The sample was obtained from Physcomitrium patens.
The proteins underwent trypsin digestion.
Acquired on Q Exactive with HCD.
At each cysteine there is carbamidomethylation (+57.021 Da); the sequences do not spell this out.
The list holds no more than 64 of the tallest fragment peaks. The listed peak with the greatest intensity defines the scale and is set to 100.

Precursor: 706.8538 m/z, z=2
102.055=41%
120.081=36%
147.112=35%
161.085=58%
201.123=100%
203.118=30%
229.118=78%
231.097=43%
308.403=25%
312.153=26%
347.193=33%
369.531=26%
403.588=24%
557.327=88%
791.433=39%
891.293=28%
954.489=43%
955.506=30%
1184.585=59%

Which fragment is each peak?
y1 +K = 147.11, y3 +AE = 347.19, y5 +PL = 557.33, y7 +SF = 791.43, y8 +Y = 954.49, y10 +TE = 1184.59, b2 +VE = 229.12, b3-H2O = 312.15, a2 = 201.12, internal ET = 231.10, immonium E = 102.06, immonium F = 120.08

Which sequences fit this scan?
VETEYSFPLAEK
Match confidence: confident, 99%
Could also be: n/a

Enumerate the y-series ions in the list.
y1, y3, y5, y7, y8 and y10.